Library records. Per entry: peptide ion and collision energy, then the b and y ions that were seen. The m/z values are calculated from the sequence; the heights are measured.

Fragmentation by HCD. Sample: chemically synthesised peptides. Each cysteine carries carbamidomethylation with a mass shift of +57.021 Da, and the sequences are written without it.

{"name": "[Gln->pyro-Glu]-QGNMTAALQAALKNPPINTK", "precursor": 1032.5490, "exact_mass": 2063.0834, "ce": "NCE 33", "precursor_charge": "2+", "MZ": [669.3930, 657.2661, 586.2289, 283.1037, 515.1918, 783.4359, 362.2034, 572.3402, 969.4459, 414.1442, 1492.7577, 770.3502, 1166.6892, 911.5309, 1095.6521, 1294.7478, 1395.7050, 248.1605, 1407.8318, 1478.8689, 147.1128, 475.2875, 704.4196, 746.8824, 1040.4829, 1549.9060, 647.8775, 698.3561, 739.9381, 775.4567, 825.9805, 898.4088], "i": [999, 440, 280, 250, 230, 190, 160, 140, 140, 130, 130, 120, 120, 100, 100, 100, 90, 80, 70, 50, 40, 40, 30, 30, 30, 30, 20, 20, 20, 10, 10, 10], "label": ["y_6", "b_7", "b_6", "b_3", "b_5", "y_7", "y_3", "y_5", "b_10", "b_4", "b_15", "b_8", "y_11", "y_8", "y_10", "y_12", "b_14", "y_2", "y_13", "y_14", "y_1", "y_4", "y_13^2", "b_15^2", "b_11", "y_15", "y_12^2", "b_14^2", "y_14^2", "y_15^2", "y_16^2", "b_9"]}

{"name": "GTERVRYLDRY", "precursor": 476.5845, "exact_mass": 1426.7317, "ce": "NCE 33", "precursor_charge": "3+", "MZ": [545.7856, 182.0812, 338.1823, 566.2933, 729.3566, 350.1985, 453.2092, 492.7667, 159.0764, 443.2325, 444.2201], "i": [999, 400, 400, 350, 300, 250, 250, 200, 150, 100, 100], "label": ["b_9^2", "y_1", "y_2", "y_4", "y_5", "b_6^2", "y_3", "y_7^2", "b_2", "y_6^2", "b_4"]}

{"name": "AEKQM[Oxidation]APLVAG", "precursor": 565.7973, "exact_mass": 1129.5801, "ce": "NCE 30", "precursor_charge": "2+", "MZ": [885.4499, 147.0764, 443.2286, 386.6866, 675.3130, 984.5182, 492.7628, 246.1448, 201.0870, 456.2816, 604.2759, 457.2405, 338.1602, 528.2813, 930.5077, 527.3188, 329.1819, 772.3658], "i": [999, 769, 619, 509, 450, 410, 310, 190, 170, 150, 130, 100, 90, 90, 70, 50, 30, 30], "label": ["b_8", "y_2", "b_8^2", "b_7^2", "b_6", "b_9", "b_9^2", "y_3", "b_2", "y_5", "b_5", "b_4", "b_6^2", "b_10^2", "y_9", "y_6", "b_3", "b_7"]}

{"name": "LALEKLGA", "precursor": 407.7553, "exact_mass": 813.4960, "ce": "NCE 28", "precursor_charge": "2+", "MZ": [701.4192, 630.3821, 185.1284, 517.2980, 388.2554, 555.3501, 315.6947, 147.0764, 260.1605, 668.4341, 298.2125], "i": [999, 989, 699, 539, 370, 300, 180, 40, 40, 30, 20], "label": ["y_7", "y_6", "b_2", "y_5", "y_4", "b_5", "y_6^2", "y_2", "y_3", "b_6", "b_3"]}

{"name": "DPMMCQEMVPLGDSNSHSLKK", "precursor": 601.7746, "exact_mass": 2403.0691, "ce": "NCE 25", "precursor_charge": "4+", "MZ": [641.8411, 428.2299, 892.2997, 1023.3403, 691.3754, 1122.4087, 536.7727, 593.3148, 756.8956, 1072.5382, 147.1128, 763.2572, 450.7485, 635.1986, 900.4897], "i": [999, 350, 200, 180, 70, 70, 60, 50, 30, 30, 20, 20, 10, 10, 10], "label": ["y_12^2", "y_12^3", "b_7", "b_8", "y_13^2", "b_9", "y_10^2", "y_11^2", "y_14^2", "y_10", "y_1", "b_6", "y_8^2", "b_5", "y_8"]}

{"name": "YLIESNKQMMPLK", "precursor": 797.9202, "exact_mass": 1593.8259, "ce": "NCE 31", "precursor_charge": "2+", "MZ": [357.2496, 277.1547, 659.8465, 1205.6017, 1076.5591, 1318.6858, 147.1128, 1238.5908, 716.3885, 488.2901, 603.3045, 747.3892, 1107.5503, 390.2387, 989.5271, 538.7832, 875.4841, 260.1969, 619.3306, 976.5098, 848.4512, 1448.7277], "i": [999, 954, 726, 590, 477, 386, 295, 295, 227, 204, 204, 159, 159, 136, 136, 114, 114, 91, 91, 91, 45, 45], "label": ["y_3", "b_2", "y_11^2", "y_10", "y_9", "y_11", "y_1", "b_10", "y_12^2", "y_4", "y_10^2", "y_6", "b_9", "b_3", "y_8", "y_9^2", "y_7", "y_2", "y_5", "b_8", "b_7", "b_12"]}

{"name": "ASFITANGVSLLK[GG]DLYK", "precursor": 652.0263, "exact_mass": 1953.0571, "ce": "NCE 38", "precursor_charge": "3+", "MZ": [1093.6252, 780.4250, 893.5091, 538.2871, 1006.5931, 310.1761, 1249.7151, 147.1128, 159.0764, 423.2602, 306.1448, 1192.6936, 1363.7579, 520.2766, 447.2582, 762.3781, 1434.7950, 1535.8428, 419.2289, 547.3162], "i": [999, 569, 539, 380, 260, 230, 190, 170, 170, 140, 120, 100, 90, 60, 50, 50, 50, 30, 20, 20], "label": ["y_8", "y_5", "y_6", "y_4", "y_7", "y_2", "y_10", "y_1", "b_2", "y_3", "b_3", "y_9", "y_11", "b_5", "y_6^2", "b_8", "y_12", "y_13", "b_4", "y_8^2"]}

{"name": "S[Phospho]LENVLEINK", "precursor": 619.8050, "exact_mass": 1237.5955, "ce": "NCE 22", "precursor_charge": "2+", "MZ": [616.3665, 829.4778, 503.2824, 958.5204, 261.1557, 374.2398, 623.2437, 147.1128, 715.4349, 281.0897, 410.1323], "i": [999, 919, 579, 490, 440, 440, 380, 270, 230, 190, 170], "label": ["y_5", "y_7", "y_4", "y_8", "y_2", "y_3", "b_5", "y_1", "y_6", "b_2", "b_3"]}

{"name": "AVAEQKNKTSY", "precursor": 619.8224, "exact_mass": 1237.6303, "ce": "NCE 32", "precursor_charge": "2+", "MZ": [171.1128, 534.7697, 1068.5320, 269.1132, 242.1499, 740.3937, 869.4839, 485.7694, 997.4949, 182.0812, 584.3038, 529.2855, 612.2988, 868.4523, 741.3890, 371.1925, 970.5316, 498.2558, 370.1609, 434.7298, 627.3461], "i": [999, 979, 679, 490, 410, 370, 320, 300, 270, 260, 260, 250, 250, 240, 180, 150, 150, 110, 100, 80, 50], "label": ["b_2", "y_9^2", "y_9", "y_2", "b_3", "y_6", "b_8", "b_9^2", "y_8", "y_1", "y_10^2", "b_10^2", "y_5", "y_7", "b_7", "b_4", "b_9", "y_4", "y_3", "y_7^2", "b_6"]}

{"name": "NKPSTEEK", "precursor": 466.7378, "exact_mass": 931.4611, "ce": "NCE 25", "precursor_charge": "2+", "MZ": [690.3304, 243.1452, 276.1554, 147.1128, 409.7163, 657.3203, 345.6689, 593.2777, 786.3629], "i": [999, 150, 60, 40, 40, 40, 20, 20, 20], "label": ["y_6", "b_2", "y_2", "y_1", "y_7^2", "b_6", "y_6^2", "y_5", "b_7"]}

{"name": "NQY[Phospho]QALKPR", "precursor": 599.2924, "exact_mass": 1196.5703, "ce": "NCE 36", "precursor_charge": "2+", "MZ": [272.1717, 955.4761, 400.2667, 584.3879, 712.4464, 513.3508, 243.1088, 175.1190, 486.1384, 685.2341, 614.1970, 478.2417, 542.2710], "i": [999, 579, 500, 470, 410, 320, 300, 160, 150, 70, 50, 40, 40], "label": ["y_2", "y_7", "y_3", "y_5", "y_6", "y_4", "b_2", "y_1", "b_3", "b_5", "b_4", "y_7^2", "y_8^2"]}

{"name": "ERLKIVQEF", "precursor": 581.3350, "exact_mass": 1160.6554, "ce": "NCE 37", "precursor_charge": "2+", "MZ": [166.0863, 527.3300, 739.4825, 640.4141, 867.5411, 286.1510, 399.2350, 370.2449, 996.5837, 498.7955, 434.2742, 320.7107, 295.1288, 423.1874], "i": [999, 843, 843, 759, 583, 208, 187, 166, 166, 135, 114, 104, 73, 62], "label": ["y_1", "b_4", "b_6", "b_5", "b_7", "b_2", "b_3", "b_6^2", "b_8", "b_8^2", "b_7^2", "b_5^2", "y_2", "y_3"]}

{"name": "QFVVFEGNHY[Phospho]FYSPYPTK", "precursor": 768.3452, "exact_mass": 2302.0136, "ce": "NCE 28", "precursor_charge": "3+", "MZ": [915.3822, 345.2133, 964.9164, 1014.4506, 777.3267, 841.8480, 276.1343, 605.3293, 375.2027, 147.1128, 1002.4931, 855.4247, 691.7945, 1245.5228, 692.3614], "i": [999, 649, 480, 440, 260, 220, 190, 190, 140, 130, 130, 60, 50, 50, 40], "label": ["y_14^2", "y_3", "y_15^2", "y_16^2", "y_12^2", "y_13^2", "b_2", "y_5", "b_3", "y_1", "y_8", "y_7", "y_10^2", "y_9", "y_6"]}

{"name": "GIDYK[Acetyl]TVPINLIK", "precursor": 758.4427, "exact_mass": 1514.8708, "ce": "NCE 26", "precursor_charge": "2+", "MZ": [697.4607, 897.5768, 1067.6823, 796.5291, 449.2031, 286.1397, 615.8765, 534.3448, 619.3086, 1345.7726, 171.1128, 487.3239, 819.4247, 1230.7456, 147.1128, 260.1969, 720.3563, 673.3900, 373.2809, 600.4079, 1256.6885], "i": [999, 979, 430, 350, 260, 250, 200, 130, 130, 80, 70, 70, 70, 70, 60, 60, 60, 30, 20, 20, 10], "label": ["y_6", "y_8", "y_9", "y_7", "b_4", "b_3", "y_10^2", "y_9^2", "b_5", "y_11", "b_2", "y_4", "b_7", "y_10", "y_1", "y_2", "b_6", "y_11^2", "y_3", "y_5", "b_11"]}